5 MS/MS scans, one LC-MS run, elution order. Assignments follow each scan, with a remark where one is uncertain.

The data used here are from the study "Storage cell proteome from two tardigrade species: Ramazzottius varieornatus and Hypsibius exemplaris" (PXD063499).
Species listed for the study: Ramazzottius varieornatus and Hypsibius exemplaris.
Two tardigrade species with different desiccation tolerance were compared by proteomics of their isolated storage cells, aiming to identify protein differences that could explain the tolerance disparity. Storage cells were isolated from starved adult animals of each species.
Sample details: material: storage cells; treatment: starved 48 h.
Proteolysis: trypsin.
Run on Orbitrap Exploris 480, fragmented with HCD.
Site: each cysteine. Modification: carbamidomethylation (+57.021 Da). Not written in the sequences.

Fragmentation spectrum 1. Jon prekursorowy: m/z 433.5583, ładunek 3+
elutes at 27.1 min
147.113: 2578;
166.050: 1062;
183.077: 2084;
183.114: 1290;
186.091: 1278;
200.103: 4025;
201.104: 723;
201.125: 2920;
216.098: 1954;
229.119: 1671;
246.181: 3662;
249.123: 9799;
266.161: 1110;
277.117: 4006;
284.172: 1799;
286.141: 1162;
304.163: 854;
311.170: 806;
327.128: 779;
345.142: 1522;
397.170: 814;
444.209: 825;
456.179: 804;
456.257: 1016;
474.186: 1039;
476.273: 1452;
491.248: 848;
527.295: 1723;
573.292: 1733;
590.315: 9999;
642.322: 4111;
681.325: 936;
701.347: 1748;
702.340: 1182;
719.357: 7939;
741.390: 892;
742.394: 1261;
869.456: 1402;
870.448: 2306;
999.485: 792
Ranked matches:
#1 AQVEGAVDATAHK selected as M+2: 99%
Cleavages seen: 8 of 12
Protein's organism: Hypsibius exemplaris
Fragment annotation: {"y1": 147.113, "y2": 284.172, "y4": 456.257, "y5": 527.295, "y6": 642.322, "y7": 741.390, "y9": 869.456, "b2": 200.103, "y2-H2O": 266.161, "b2-NH3": 183.077, "int(VEG)": 286.141, "y7+i": 742.394}

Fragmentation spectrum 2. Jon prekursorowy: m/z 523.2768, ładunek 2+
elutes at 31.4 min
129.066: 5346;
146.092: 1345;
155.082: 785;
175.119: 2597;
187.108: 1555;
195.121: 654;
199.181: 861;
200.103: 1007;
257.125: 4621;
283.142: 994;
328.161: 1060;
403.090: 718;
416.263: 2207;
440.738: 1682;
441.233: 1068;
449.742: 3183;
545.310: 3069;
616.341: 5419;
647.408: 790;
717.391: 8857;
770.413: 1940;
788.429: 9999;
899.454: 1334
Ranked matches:
#1 GAQATAEQLR selected as M+1: 99%
Cleavages seen: 7 of 9
Protein's organism: Hypsibius exemplaris
Fragment annotation: {"y1": 175.119, "y3": 416.263, "y4": 545.310, "y5": 616.341, "y6": 717.391, "y7": 788.429, "b2": 129.066, "b3": 257.125, "b4": 328.161, "y7-H2O": 770.413, "y8-NH3": 899.454, "y8-H2O^2": 449.742, "int(AQ)": 200.103}

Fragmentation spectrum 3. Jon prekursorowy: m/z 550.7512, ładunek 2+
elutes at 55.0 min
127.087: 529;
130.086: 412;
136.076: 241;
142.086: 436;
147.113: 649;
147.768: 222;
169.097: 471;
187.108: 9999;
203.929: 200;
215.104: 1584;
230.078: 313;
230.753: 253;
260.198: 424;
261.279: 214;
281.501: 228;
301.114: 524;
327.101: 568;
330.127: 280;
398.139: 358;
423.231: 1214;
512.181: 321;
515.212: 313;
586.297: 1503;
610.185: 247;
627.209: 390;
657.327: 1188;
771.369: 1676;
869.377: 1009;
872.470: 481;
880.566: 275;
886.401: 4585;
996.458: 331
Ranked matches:
#1 DVDNAYM[Dioxidation]IK: 90%
Precursor mass error: +2.1 ppm
Cleavages seen: 7 of 8
Protein's organism: Homo sapiens
Fragment annotation: {"y1": 147.113, "y2": 260.198, "y3": 423.231, "y4": 586.297, "y5": 657.327, "y6": 771.369, "y7": 886.401, "b2": 215.104, "b3": 330.127, "b5": 515.212, "y1-NH3": 130.086, "y7-NH3": 869.377, "a2": 187.108, "int(DN)": 230.078, "int(DNA)": 301.114, "int(YM[Dioxidation])": 327.101, "int(AYM[Dioxidation])": 398.139, "int(NAYM[Dioxidation])": 512.181, "imm(Y)": 136.076}

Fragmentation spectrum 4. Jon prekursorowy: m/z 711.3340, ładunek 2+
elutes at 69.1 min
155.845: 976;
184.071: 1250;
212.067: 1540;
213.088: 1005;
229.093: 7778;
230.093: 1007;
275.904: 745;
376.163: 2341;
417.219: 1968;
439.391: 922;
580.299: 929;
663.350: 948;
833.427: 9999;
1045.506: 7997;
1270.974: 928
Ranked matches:
#1 NNFPDPNGNYLR selected as M+1: 80%
#2 none of these: 20%
Fragment annotation: {"y7": 833.427, "y7^2": 417.219, "y9": 1045.506, "b2": 229.093, "b3": 376.163, "b2-NH3": 212.067, "int(PD)": 213.088}

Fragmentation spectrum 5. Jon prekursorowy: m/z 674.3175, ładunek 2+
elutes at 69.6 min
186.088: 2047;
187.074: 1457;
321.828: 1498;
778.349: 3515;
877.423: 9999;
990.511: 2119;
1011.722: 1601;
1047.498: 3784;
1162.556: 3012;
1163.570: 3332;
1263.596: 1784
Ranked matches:
#1 NADGIVAW[Dioxidation]ANER: 35%
#2 none of these: 65%
Fragment annotation: {"y6": 778.349, "y7": 877.423, "y8": 990.511, "y10": 1162.556, "b2": 186.088, "int(AD)": 187.074}